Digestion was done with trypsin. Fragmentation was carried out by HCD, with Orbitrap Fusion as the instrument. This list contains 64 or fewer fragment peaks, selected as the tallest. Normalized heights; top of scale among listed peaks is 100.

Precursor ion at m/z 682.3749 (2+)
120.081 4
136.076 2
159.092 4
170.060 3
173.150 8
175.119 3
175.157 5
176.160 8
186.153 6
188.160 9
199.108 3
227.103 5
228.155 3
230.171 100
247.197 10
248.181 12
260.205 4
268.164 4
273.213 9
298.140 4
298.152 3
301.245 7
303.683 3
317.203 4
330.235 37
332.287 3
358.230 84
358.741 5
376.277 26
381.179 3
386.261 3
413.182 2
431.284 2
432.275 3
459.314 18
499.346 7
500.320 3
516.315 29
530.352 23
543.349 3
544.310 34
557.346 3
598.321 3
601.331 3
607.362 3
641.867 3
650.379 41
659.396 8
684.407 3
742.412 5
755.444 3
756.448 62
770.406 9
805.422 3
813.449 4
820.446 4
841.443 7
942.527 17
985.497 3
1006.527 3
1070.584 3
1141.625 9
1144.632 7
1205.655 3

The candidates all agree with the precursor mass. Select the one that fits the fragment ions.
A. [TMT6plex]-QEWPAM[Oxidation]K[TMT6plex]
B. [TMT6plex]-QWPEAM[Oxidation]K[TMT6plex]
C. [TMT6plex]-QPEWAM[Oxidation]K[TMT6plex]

Which one? B, [TMT6plex]-QWPEAM[Oxidation]K[TMT6plex].

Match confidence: 0.99
Assigned peaks:
y1: 376.277
y5: 820.446
y6: 1006.527
b1: 358.230
b2: 544.310
b4: 770.406
b5: 841.443
y2-CH4SO: 459.314
y3-CH4SO: 530.352
y4-CH4SO: 659.396
y5-CH4SO: 756.448
y6-CH4SO: 942.527
a1: 330.235
a2: 516.315
a4: 742.412
a5: 813.449
p-CH4SO++: 650.379
PEA internal: 298.140
WPE internal: 413.182
immonium W: 159.092
whole tag: 230.171